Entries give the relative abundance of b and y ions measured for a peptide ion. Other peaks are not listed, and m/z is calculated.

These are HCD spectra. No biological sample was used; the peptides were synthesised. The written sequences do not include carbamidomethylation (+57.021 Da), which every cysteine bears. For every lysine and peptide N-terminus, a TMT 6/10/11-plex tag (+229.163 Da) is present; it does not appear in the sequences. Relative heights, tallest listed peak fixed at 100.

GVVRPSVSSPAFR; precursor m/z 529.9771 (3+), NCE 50
175.119 (91) (y1+)
245.642 (2) (y4++)
287.192 (51) (b1+)
321.218 (8) (b4++)
322.187 (9) (y2+)
369.745 (3) (b5++)
386.260 (100) (b2+)
393.224 (7) (y3+)
413.261 (11) (b6++)
462.795 (4) (b7++)
474.251 (7) (y9++)
485.328 (37) (b3+)
490.277 (23) (y4+)
506.311 (10) (b8++)
549.827 (8) (b9++)
577.309 (9) (y5+)
598.353 (1) (b10++)
641.430 (2) (b4+)
651.370 (1) (y12++)
664.341 (21) (y6+)
707.406 (2) (b12++)
763.410 (8) (y7+)
825.514 (2) (b6+)
850.442 (11) (y8+)
947.495 (24) (y9+)
1011.615 (3) (b8+)
1098.647 (2) (b9+)

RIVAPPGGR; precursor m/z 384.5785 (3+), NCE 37
175.119 (39) (y1+)
193.611 (6) (y4++)
193.639 (44) (b1++)
242.137 (14) (y5++)
250.181 (8) (b2++)
289.162 (12) (y3+)
299.716 (15) (b3++)
335.234 (33) (b4++)
383.760 (23) (b5++)
386.215 (100) (y4+)
386.271 (14) (b1+)
432.287 (5) (b6++)
460.798 (11) (b7++)
483.267 (54) (y5+)
489.308 (4) (b8++)
554.305 (19) (y6+)
598.424 (14) (b3+)
653.373 (9) (y7+)
669.461 (14) (b4+)
766.457 (9) (y8+)

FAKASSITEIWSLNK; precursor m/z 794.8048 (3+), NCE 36
376.276 (60) (y1+)
403.270 (3) (b3++)
482.305 (7) (b5++)
490.319 (27) (y2+)
525.821 (23) (b6++)
582.363 (17) (b7++)
603.403 (23) (y3+)
632.887 (27) (b8++)
690.435 (47) (y4+)
697.408 (100) (b9++)
753.950 (47) (b10++)
846.990 (7) (b11++)
876.514 (40) (y5+)
890.506 (7) (b12++)
989.598 (10) (y6+)
1004.069 (3) (b14++)
1118.641 (3) (y7+)
1219.688 (7) (y8+)
1393.809 (7) (b9+)
1506.893 (3) (b10+)

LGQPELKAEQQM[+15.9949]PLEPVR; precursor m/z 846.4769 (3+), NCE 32
175.119 (50) (y1+)
343.254 (50) (b1+)
371.240 (100) (y3+)
400.276 (17) (b2+)
528.334 (83) (b3+)
612.889 (50) (b7++)
648.408 (33) (b8++)
710.420 (50) (y6+)
712.929 (67) (b9++)
754.430 (33) (b5+)
776.959 (33) (b10++)
840.988 (67) (b11++)
892.501 (17) (y13++)
914.506 (33) (b12++)
1005.548 (33) (y15++)
1084.095 (33) (b15++)
1098.088 (17) (y17++)

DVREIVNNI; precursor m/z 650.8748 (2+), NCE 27
132.102 (3) (y1+)
246.145 (17) (y2+)
345.197 (77) (b1+)
360.188 (17) (y3+)
365.208 (14) (b4++)
421.750 (17) (b5++)
444.266 (3) (b2+)
459.256 (5) (y4+)
471.285 (22) (b6++)
528.306 (40) (b7++)
572.340 (6) (y5+)
585.327 (100) (b8++)
600.367 (5) (b3+)
729.409 (4) (b4+)
842.493 (6) (b5+)
941.562 (10) (b6+)
956.552 (38) (y8+)
1055.605 (7) (b7+)

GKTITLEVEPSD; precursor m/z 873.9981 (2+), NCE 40
134.045 (2) (y1+)
221.077 (22) (y2+)
287.192 (2) (b1+)
318.130 (35) (y3+)
536.860 (35) (b6++)
601.381 (100) (b7++)
644.450 (9) (b2+)
650.916 (16) (b8++)
715.437 (7) (b9++)
745.497 (10) (b3+)
858.581 (9) (b4+)
959.629 (14) (b5+)
1072.713 (10) (b6+)
1201.756 (21) (b7+)
1300.824 (5) (b8+)
1429.867 (2) (b9+)

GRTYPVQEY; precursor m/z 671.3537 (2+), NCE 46
182.081 (91) (y1+)
287.192 (17) (b1+)
354.206 (34) (b4++)
402.732 (100) (b5++)
443.293 (31) (b2+)
452.266 (20) (b6++)
544.340 (17) (b3+)
707.404 (29) (b4+)
804.457 (26) (b5+)
903.525 (26) (b6+)
1031.583 (6) (b7+)

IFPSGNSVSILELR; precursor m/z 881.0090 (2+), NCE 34
175.119 (21) (y1+)
288.203 (45) (y2+)
343.254 (100) (b1+)
417.246 (2) (y3+)
490.323 (71) (b2+)
530.330 (2) (y4+)
636.351 (5) (y12++)
674.407 (2) (b4+)
709.886 (7) (y13++)
730.446 (5) (y6+)
731.429 (2) (b5+)
845.472 (2) (b6+)
932.504 (2) (b7+)
1031.572 (2) (b8+)
1087.611 (2) (y10+)
1118.604 (2) (b9+)
1174.643 (5) (y11+)
1271.695 (31) (y12+)
1418.764 (14) (y13+)

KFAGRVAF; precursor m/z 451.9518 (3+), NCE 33
166.086 (12) (y1+)
237.123 (6) (y2+)
294.218 (7) (b1++)
367.752 (4) (b2++)
403.270 (100) (b3++)
431.781 (5) (b4++)
509.832 (2) (b5++)
549.314 (2) (y5+)
620.352 (5) (y6+)
767.420 (7) (y7+)

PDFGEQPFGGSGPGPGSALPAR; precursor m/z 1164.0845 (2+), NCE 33
175.119 (13) (y1+)
246.156 (1) (y2+)
343.209 (34) (y3+)
442.250 (100) (b2+)
456.293 (9) (y4+)
527.330 (5) (y5+)
589.318 (16) (b3+)
614.362 (3) (y6+)
646.340 (10) (b4+)
712.868 (1) (y16++)
768.436 (8) (y8+)
775.382 (35) (b5+)
825.458 (3) (y9+)
903.441 (50) (b6+)
922.510 (10) (y10+)
979.532 (10) (y11+)
1000.494 (2) (b7+)
1066.564 (5) (y12+)
1123.585 (6) (y13+)
1147.562 (9) (b8+)
1180.607 (10) (y14+)
1204.584 (4) (b9+)
1261.605 (4) (b10+)
1327.675 (2) (y15+)
1348.637 (6) (b11+)
1405.659 (5) (b12+)
1424.728 (25) (y16+)
1552.787 (6) (y17+)
1559.733 (2) (b14+)
1681.829 (1) (y18+)
1738.851 (3) (y19+)
1885.919 (5) (y20+)

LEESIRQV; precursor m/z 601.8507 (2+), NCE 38
246.145 (1) (y2+)
343.254 (4) (b1+)
402.246 (1) (y3+)
472.297 (5) (b2+)
479.282 (14) (b6++)
515.330 (1) (y4+)
543.311 (2) (b7++)
601.339 (21) (b3+)
602.362 (100) (y5+)
688.371 (11) (b4+)
731.405 (4) (y6+)
801.456 (5) (b5+)
860.447 (5) (y7+)